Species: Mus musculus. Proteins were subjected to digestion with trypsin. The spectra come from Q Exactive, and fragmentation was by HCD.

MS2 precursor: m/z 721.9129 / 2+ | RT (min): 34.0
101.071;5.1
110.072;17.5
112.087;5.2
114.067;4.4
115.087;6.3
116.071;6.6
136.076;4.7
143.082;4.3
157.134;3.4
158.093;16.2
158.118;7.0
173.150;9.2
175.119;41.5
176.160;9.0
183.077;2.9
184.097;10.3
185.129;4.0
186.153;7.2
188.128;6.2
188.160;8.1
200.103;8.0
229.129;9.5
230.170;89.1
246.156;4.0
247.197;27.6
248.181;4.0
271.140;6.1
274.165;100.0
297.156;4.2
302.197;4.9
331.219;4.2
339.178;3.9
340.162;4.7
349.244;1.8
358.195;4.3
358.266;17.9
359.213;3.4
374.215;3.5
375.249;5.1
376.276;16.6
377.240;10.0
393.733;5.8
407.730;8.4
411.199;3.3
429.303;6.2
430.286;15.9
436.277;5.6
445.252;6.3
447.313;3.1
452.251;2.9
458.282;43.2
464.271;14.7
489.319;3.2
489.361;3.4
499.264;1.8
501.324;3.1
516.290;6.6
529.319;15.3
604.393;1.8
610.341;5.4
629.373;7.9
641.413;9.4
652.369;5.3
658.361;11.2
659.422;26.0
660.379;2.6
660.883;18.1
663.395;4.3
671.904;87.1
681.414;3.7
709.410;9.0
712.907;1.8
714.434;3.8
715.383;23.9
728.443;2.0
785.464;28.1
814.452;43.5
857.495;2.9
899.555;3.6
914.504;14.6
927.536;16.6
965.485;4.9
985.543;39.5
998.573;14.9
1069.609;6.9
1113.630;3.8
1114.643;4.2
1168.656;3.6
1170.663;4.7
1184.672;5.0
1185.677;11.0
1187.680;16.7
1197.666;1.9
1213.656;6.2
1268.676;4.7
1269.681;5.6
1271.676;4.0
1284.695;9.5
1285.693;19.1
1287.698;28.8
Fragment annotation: 175.119 y1+ | 246.156 y2+ | 374.215 y3+ | 445.252 y4+ | 516.290 y5+ | 629.373 y6+ | 728.443 y7+ | 785.464 y8+ | 914.504 y9+ | 985.543 y10+ | 458.282 b1+ | 529.319 b2+ | 658.361 b3+ | 715.383 b4+ | 814.452 b5+ | 407.730 b5++ | 927.536 b6+ | 464.271 b6++ | 998.573 b7+ | 1069.609 b8+ | 1197.666 b9+ | 158.093 y1-NH3+ | 229.129 y2-NH3+ | 499.264 y5-NH3+ | 430.286 a1+ | 501.324 a2+ | 712.907 precursor-H2O++ | 271.140 int AAQ | 101.071 Imm-Q | 112.087 Imm-R-NH3 | 230.170 whole tag
Sequence: (+229.16)-K(+100.02)AEGVLAAQAR
Est. probability: 0.90
Modifications: a TMT 6/10/11-plex tag on the N-terminus and succinylation on K1; Chemical formula: C59[13C]4H108N17[15N]O20; Neutral mass: 1441.811 Da